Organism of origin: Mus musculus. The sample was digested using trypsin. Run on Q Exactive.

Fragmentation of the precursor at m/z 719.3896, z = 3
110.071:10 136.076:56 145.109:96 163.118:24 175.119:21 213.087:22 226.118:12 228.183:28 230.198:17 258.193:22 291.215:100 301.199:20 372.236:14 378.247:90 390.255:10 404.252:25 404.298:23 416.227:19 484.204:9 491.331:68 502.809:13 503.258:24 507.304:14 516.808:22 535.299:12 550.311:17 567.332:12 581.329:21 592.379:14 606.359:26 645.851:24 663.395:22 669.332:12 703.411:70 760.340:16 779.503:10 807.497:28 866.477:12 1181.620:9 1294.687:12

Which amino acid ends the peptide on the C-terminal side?
K (lysine).

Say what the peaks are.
[(291.22, "y1"), (378.25, "y2"), (491.33, "y3"), (606.36, "y4"), (703.41, "y5"), (866.48, "y6"), (258.19, "b1"), (372.24, "b2"), (535.30, "b3"), (807.50, "b4"), (404.25, "b4(2+)"), (516.81, "b6(2+)"), (581.33, "b7(2+)"), (645.85, "b8(2+)"), (230.20, "a1"), (507.30, "a3"), (779.50, "a4"), (213.09, "PD internal"), (226.12, "PQ internal"), (484.20, "PQEE internal"), (550.31, "NYK(itraq4) internal"), (136.08, "imm Y"), (145.11, "intact tag")]

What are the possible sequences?
(itraq4)-LNYK(itraq4)PQEEYPDLSK(itraq4)
Posterior probability: 99%
Alternatives: n/a

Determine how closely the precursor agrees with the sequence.
A theoretical m/z of 719.3915 puts the error at -2.6 ppm.

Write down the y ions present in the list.
y1, y2, y3, y4, y5 and y6.

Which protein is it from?
Creatine kinase M-type (Ckm, P07310), residues 12 to 25.